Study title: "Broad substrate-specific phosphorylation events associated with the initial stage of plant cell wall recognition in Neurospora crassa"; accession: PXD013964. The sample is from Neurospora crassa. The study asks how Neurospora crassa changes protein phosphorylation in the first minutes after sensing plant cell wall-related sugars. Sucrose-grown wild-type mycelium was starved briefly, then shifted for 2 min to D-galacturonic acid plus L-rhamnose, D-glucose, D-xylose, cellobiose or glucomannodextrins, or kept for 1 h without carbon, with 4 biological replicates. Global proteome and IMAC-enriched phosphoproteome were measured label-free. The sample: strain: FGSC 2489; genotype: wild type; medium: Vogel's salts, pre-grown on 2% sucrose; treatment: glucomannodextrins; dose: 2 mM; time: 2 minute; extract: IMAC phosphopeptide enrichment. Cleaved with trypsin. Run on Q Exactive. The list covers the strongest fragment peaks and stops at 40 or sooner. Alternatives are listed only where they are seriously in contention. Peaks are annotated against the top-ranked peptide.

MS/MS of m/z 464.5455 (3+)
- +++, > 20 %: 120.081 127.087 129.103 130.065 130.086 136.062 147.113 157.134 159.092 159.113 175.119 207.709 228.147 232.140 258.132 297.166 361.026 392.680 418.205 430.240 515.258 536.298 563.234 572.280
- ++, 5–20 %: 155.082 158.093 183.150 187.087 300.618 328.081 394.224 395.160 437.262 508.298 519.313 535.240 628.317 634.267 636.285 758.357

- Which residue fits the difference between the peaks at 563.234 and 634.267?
  Between the peaks lies a gap of 71.033, matching alanine (A), for which the residue mass is 71.037.

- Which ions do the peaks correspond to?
  175.119 -> y1; 232.140 -> y2; 418.205 -> y4; 515.258 -> y5; 258.132 -> y5^2; 572.280 -> y6; 758.357 -> y7; 228.147 -> b2; 563.234 -> b5; 634.267 -> b6; 158.093 -> y1-NH3; 297.166 -> b3-H3PO4; 394.224 -> b4-H3PO4; 536.298 -> b6-H3PO4; 535.240 -> a5; 127.087 -> int. GP-CO; 155.082 -> int. GP; 159.092 -> imm(W)

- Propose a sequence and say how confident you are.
  RAS(+79.97)PAAWGPGEGR (0.99)

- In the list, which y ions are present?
  y1, y2, y4, y5, y6 and y7.

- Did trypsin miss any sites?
  1, on the C-terminal side of R1.

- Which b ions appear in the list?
  b2, b5 and b6.